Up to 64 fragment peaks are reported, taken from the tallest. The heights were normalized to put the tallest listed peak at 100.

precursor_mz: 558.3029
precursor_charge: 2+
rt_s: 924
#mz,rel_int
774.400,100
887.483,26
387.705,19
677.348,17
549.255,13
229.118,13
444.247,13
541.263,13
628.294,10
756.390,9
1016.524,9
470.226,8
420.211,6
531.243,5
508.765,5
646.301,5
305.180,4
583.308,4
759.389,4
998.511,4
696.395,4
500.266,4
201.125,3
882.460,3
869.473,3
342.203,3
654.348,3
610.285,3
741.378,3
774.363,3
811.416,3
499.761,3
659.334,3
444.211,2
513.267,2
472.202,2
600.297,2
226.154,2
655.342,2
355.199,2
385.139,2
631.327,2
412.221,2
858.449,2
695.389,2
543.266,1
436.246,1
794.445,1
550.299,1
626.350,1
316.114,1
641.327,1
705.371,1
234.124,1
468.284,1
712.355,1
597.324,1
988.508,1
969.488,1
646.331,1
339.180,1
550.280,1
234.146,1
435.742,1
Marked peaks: y2 234.146; y3 305.180; y4 420.211; y5 549.255; y6 677.348; y6++ 339.180; y7 774.400; y7++ 387.705; y8 887.483; y8++ 444.247; y9 1016.524; y9++ 508.765; b2 229.118; b3 342.203; b6 696.395; b7 811.416; b8 882.460; b9 969.488; y5-H2O 531.243; y6-H2O 659.334; y7-H2O 756.390; y8-H2O 869.473; y9-H2O 998.511; y9-H2O++ 499.761; a2 201.125; PK internal 226.154; EDA internal 316.114; PKE internal 355.199; KEDA internal 444.211; ELPK internal 468.284; PKED internal 470.226; PKEDA internal 541.263; PKEDAS internal 628.294; y9-H2O++ 13C 500.266
Shortlist:
1) VELPKEDASK | 99%
Monoisotopic mass: 1114.5870 Da; Precursor error: +3.8 ppm; Intensity explained: 84%; Cleavages seen: 9 of 9

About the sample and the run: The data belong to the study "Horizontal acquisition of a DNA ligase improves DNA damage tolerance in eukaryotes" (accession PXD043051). Taxonomy: Adineta vaga. The sample: material: whole animal soluble protein extract. The enzyme used for digestion was trypsin. Measured on timsTOF Pro.